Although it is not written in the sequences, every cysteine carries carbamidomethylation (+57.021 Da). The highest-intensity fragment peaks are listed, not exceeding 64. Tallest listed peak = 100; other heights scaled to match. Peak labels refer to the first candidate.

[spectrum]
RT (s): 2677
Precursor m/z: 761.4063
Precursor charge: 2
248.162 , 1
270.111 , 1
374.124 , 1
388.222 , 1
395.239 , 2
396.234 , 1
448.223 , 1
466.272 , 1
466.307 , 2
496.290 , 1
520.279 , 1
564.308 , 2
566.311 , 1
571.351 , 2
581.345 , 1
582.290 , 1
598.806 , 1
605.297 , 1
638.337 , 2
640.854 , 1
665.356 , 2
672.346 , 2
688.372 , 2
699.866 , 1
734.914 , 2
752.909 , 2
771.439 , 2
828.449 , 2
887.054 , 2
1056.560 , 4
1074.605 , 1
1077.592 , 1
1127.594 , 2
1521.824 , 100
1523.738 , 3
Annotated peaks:
* 248.162 = y2 +TK
* 395.239 = y3 +F
* 466.272 = y4 +A
* 496.290 = b4
* 828.449 = b8
* 1056.560 = b10 +LD
* 1127.594 = b11 +A
* 564.308 = b11^2+
* 688.372 = b13^2+ +FT
* 520.279 = b10-17^2+
* 752.909 = parent-17^2+
* 1521.824 = parent
Peptide: LRPEFGAGLDAFTK, probability 90%
PTMs: none
Theoretical neutral mass: 1520.7987 Da
Precursor error: -0.4 ppm
Precursor neutral mass: 1520.798 Da
Order not fixed by the main ion series: L1-E4, F5-G8, L9-D10

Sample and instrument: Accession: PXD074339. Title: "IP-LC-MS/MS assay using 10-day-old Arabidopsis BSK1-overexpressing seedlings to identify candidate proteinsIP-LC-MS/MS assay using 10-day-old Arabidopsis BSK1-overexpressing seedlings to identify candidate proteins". Source species: Arabidopsis thaliana. Sample details: material: seedlings; time: 10 days; extract: anti-GFP immunoprecipitation. Proteins were subjected to digestion with trypsin. Acquisition details: instrument timsTOF Pro, fragmentation CID.